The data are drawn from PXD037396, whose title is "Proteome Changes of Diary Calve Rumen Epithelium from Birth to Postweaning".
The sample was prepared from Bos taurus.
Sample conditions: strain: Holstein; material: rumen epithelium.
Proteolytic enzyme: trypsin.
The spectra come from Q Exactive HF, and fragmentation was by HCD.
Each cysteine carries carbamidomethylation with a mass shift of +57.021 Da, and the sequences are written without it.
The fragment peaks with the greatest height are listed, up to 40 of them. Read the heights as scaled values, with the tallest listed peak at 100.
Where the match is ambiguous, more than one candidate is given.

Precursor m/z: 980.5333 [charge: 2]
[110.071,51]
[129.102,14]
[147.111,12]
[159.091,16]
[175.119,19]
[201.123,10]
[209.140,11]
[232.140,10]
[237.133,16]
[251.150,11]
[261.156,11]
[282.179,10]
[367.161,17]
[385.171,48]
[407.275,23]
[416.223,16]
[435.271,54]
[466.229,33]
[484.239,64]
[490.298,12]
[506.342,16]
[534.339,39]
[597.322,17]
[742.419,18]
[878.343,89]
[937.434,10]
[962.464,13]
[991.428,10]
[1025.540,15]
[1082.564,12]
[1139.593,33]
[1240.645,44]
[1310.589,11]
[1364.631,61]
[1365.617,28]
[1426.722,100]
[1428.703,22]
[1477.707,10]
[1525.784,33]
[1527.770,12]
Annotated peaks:
* 175.119 = y1 +R
* 742.419 = y7
* 1082.564 = y10 +GPW
* 1139.593 = y11 +G
* 1240.645 = y12 +T
* 1426.722 = y13 +W
* 1525.784 = y14 +V
* 435.271 = b4
* 534.339 = b5 +V
* 407.275 = a4
* 506.342 = a5
* 209.140 = int HV-CO
* 237.133 = int HV
* 251.150 = int LH
* 110.071 = immonium H
* 159.091 = immonium W
Best match: ALLHVWTGGPWPQGATLR
ID confidence: fairly confident, 90%
Close rivals: n/a
Mass error: +2.1 ppm; Matched intensity: 47%; Bond coverage: 7 of 17; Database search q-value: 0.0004; Residues the ladder does not order: A1-H4, G9-W11, P12-L17